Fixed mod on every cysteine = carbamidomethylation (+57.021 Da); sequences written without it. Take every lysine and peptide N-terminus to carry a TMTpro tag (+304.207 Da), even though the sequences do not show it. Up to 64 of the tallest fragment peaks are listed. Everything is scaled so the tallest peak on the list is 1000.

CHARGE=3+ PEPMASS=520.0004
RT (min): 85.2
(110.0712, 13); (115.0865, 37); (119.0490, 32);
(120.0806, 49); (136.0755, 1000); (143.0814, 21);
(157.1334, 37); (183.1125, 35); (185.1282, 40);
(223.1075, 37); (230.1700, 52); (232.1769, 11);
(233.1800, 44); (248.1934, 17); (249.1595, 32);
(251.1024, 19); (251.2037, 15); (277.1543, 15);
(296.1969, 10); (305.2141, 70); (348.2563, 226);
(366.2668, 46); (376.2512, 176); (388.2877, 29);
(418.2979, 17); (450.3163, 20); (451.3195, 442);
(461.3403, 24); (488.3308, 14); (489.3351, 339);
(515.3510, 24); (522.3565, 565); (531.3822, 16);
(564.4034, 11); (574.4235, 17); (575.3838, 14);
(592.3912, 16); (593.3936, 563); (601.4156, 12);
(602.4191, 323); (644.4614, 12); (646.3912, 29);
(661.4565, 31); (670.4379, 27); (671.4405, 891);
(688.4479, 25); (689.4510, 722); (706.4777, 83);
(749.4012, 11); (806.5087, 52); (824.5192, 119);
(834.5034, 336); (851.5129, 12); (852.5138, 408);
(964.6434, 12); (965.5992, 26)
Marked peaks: 115.09 (AA-CO internal); 136.08 (Imm-Y); 143.08 (AA internal); 157.13 (LA-CO internal); 185.13 (LA internal); 223.11 (SY-CO internal); 249.16 (YL-CO internal); 251.10 (SY internal); 277.15 (YL internal); 305.21 (intact tag); 348.26 (a1); 376.25 (b1); 451.32 (y1); 461.34 (a2); 489.34 (b2); 522.36 (y2); 574.42 (a3); 575.38 (y3-H2O); 593.39 (y3); 602.42 (b3); 661.46 (a4); 671.44 (b4-H2O); 689.45 (b4); 706.48 (y4); 824.52 (a5); 834.50 (b5-H2O); 852.51 (b5); 965.60 (b6)
Proposed sequence: AILSYLAAK
Match confidence: very strong, 99%
Lower-ranked matches: nothing close
Formula: C61[13C]14H126N12[15N]4O18 | Theoretical neutral mass: 1556.9787 Da | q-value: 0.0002 | Measured neutral mass: 1556.979 Da | Stretches of unproven order: none

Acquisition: Species: Rattus norvegicus. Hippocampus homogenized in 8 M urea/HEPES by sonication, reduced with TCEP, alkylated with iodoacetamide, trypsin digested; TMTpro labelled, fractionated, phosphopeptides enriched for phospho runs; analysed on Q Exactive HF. Proteins were cut into peptides with trypsin. The data come from Q Exactive HF.